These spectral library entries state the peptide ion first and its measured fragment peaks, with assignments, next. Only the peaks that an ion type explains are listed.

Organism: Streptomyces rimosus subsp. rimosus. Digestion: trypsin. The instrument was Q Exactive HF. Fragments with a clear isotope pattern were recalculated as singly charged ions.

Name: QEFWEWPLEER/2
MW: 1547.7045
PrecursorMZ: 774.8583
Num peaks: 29
120.081 50 immonium F
159.092 56 immonium W
175.120 29 y1
183.150 5 int. PL-CO
211.145 5 int. PL
230.114 22 a2
240.099 28 b2-H2O
241.082 10 b2-NH3
258.109 32 b2
304.163 27 y2
306.161 8 int. FW-CO
316.130 12 int. WE
334.156 15 int. FW
340.190 5 int. PLE
387.163 12 b3-H2O
388.151 7 b3-NH3
405.178 22 b3
433.205 5 y3
463.198 8 int. EFW
573.245 4 b4-H2O
574.233 16 b4-NH3
626.319 12 y5-NH3
643.344 100 y5
702.285 11 b5-H2O
829.423 83 y6
940.452 12 y7-H2O
958.466 61 y7
1144.545 50 y8
1291.616 56 y9
Probability: 0.99